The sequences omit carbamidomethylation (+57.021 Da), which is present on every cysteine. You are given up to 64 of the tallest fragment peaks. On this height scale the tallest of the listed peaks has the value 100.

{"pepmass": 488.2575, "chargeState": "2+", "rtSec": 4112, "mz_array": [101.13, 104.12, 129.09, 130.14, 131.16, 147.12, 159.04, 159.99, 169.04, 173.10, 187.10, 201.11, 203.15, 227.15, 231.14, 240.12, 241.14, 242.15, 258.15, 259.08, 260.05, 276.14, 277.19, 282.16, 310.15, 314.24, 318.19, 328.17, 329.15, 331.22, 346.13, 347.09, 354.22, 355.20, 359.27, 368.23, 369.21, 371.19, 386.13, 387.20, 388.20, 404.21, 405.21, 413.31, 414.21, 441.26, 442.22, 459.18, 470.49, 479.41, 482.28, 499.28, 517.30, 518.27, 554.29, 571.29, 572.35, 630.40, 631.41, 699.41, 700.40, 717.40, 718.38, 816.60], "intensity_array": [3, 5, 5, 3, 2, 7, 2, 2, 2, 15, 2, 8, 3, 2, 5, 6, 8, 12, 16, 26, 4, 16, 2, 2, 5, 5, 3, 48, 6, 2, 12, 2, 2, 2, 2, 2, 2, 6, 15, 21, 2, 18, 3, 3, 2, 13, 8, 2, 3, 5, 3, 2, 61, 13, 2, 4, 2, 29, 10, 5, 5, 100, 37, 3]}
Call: GNSSLIKEQ - confident
Chemical formula: C40H70N12O16; Theoretical neutral mass: 974.5033 Da; Error: -2.9 ppm; Explained intensity: 78%; Bonds covered: 6 of 8; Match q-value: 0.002; Source protein: Cation channel sperm-associated targeting subunit tau (C2CD6, Q53TS8); Location: 1425-1433; Species: Homo sapiens
Assigned peaks:
m/z 129.09: y(1)-H2O+
m/z 147.12: y(1)+
m/z 231.14: a(3)+
m/z 241.14: b(3)-H2O+
m/z 242.15: b(3)-NH3+
m/z 258.15: y(2)-H2O+
m/z 259.08: b(3)+
m/z 276.14: y(2)+
m/z 318.19: a(4)+
m/z 328.17: b(4)-H2O+
m/z 346.13: b(4)+
m/z 386.13: y(3)-H2O+
m/z 387.20: y(3)-NH3+
m/z 388.20: y(3)-NH3+ iso1
m/z 404.21: y(3)+
m/z 405.21: y(3)+ iso1
m/z 441.26: b(5)-H2O+
m/z 459.18: b(5)+
m/z 499.28: y(4)-H2O+
m/z 517.30: y(4)+
m/z 518.27: y(4)+ iso1
m/z 554.29: b(6)-H2O+
m/z 630.40: y(5)+
m/z 631.41: y(5)+ iso1
m/z 699.41: y(6)-H2O+
m/z 717.40: y(6)+
m/z 718.38: y(6)+ iso1

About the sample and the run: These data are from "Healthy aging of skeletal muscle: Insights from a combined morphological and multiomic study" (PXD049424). Source species: Homo sapiens. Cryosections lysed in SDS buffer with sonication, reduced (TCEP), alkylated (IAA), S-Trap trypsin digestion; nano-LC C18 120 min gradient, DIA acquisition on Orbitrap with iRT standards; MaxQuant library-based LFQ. The sample: material: skeletal muscle biopsy; clinical group: healthy (no neuromuscular disorder); extract: whole tissue protein lysate, tryptic digest. Protease for the digest: trypsin. Note that the data were acquired on Orbitrap Fusion Lumos with HCD fragmentation. The fragment scans are low resolution (about ±0.5 m/z).